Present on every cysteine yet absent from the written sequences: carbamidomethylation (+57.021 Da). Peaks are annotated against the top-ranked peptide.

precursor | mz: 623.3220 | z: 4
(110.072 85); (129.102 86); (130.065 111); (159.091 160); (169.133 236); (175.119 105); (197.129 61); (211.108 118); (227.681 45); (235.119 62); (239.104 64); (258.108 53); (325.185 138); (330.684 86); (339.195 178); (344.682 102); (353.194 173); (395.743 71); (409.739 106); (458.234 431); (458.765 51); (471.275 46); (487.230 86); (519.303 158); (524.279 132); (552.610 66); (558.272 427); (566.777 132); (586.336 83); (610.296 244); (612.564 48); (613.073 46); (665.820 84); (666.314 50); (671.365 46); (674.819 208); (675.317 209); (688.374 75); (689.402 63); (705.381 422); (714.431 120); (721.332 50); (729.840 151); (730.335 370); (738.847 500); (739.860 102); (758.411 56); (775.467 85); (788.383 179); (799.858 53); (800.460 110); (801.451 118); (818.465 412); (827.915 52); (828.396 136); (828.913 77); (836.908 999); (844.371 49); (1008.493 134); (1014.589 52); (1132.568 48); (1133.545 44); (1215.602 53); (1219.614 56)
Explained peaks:
* 110.072 = immonium H
* 159.091 = immonium W
* 169.133 = internal-PV-CO
* 175.119 = y1
* 197.129 = internal-PV
* 235.119 = b2
* 258.108 = internal-QE
* 325.185 = internal-PVQ
* 344.682 = b5-NH3++
* 353.194 = b5++
* 409.739 = b6++
* 458.234 = y4
* 519.303 = b4
* 558.272 = y15+++
* 566.777 = y10++
* 586.336 = y5
* 610.296 = y11++
* 665.820 = y12-H2O++
* 666.314 = y12-NH3++
* 674.819 = y12++
* 675.317 = y12++ isotope
* 705.381 = b5
* 714.431 = y6
* 729.840 = y13-H2O++
* 730.335 = y13-NH3++
* 738.847 = y13++
* 788.383 = y14++
* 800.460 = b6-H2O
* 818.465 = b6
* 827.915 = y15-H2O++
* 828.396 = y15-NH3++
* 836.908 = y15++
* 1014.589 = b8
* 1132.568 = y10
Interpretation: HPLK(carb)WLPVQESSTDDKKPGER
How sure: probable
Formula: C109H172N32O35
Mass error: -3.0 ppm
Matched intensity: 75%
Backbone bonds with an ion: 13 of 20
From protein: Signal peptidase complex subunit 1 (SPCS1, Q9Y6A9)
Residues: 140-160
Order not shown by the fragments: H1-P2, L3-K4, S12-D15, P18-E20

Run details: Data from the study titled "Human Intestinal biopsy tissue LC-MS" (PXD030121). Sample organism: Homo sapiens. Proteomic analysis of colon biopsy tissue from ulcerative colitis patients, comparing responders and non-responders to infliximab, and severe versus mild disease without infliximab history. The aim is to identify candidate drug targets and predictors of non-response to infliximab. Sample details: material: colon biopsy tissue; clinical group: severe ulcerative colitis; treatment: none (no infliximab history). Protein digestion was performed with trypsin. Note that the data were acquired on Orbitrap Exploris 480 with HCD fragmentation.